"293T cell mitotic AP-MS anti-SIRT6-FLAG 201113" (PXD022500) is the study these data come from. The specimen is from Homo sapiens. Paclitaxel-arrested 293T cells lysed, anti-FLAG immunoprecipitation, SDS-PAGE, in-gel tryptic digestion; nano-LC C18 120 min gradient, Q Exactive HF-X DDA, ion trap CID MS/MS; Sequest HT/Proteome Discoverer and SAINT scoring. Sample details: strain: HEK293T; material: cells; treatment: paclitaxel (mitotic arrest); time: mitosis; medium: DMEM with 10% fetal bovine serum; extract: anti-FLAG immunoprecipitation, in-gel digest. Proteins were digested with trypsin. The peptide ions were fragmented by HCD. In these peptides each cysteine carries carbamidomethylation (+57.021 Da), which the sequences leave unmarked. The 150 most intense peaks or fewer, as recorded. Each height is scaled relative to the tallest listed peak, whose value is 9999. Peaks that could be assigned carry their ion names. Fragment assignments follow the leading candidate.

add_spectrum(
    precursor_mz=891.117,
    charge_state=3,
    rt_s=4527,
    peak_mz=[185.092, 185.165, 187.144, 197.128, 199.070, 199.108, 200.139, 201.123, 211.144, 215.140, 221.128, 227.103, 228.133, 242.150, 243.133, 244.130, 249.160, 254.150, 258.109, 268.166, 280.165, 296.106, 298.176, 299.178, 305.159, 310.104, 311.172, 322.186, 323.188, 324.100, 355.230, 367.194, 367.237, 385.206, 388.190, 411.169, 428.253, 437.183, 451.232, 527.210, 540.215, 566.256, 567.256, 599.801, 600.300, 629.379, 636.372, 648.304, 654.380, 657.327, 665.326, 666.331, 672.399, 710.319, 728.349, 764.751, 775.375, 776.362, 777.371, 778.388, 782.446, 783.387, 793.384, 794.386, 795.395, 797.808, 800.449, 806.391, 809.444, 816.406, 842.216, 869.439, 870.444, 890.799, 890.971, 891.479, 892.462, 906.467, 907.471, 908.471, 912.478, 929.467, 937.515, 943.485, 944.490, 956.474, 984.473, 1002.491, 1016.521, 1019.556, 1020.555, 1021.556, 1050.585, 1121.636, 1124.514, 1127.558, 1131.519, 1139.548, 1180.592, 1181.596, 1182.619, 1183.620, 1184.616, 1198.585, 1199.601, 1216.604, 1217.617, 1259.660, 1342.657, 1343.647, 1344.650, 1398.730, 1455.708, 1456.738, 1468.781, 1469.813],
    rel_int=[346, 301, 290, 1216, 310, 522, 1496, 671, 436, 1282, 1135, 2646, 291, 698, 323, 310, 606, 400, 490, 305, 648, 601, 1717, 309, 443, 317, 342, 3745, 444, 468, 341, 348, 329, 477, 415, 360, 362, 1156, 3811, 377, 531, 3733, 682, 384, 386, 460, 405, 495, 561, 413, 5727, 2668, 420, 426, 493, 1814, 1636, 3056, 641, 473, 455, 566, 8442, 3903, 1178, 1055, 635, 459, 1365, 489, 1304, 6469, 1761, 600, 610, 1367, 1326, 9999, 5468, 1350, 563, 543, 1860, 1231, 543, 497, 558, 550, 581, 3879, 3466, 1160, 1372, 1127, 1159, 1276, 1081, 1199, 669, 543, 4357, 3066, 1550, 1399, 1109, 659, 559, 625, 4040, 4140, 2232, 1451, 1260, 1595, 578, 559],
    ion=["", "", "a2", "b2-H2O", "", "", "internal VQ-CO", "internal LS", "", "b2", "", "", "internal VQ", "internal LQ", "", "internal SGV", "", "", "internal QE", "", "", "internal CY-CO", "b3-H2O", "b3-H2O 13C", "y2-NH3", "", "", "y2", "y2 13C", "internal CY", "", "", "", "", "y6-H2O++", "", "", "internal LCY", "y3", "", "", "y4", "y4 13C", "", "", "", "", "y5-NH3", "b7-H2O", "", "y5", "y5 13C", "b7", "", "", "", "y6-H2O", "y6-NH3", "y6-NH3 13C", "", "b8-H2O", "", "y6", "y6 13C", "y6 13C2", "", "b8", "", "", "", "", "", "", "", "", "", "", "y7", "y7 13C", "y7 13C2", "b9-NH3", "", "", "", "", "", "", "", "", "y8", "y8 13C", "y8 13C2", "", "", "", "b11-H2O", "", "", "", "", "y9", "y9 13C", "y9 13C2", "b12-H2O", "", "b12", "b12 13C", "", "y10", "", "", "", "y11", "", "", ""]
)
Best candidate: LTTLSGVQEESALCYLLQVDEFR - confident
PTMs: only the fixed ones | Elemental formula: C117H187N29O40S | Theoretical neutral mass: 2670.3211 Da | Share of listed intensity explained: 62% | Bond coverage: 13 of 22 | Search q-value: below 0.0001 | Precursor neutral mass: 2670.329 Da | Residues the ladder does not order: L1-T2, T3-V7, E9-A12, F22-R23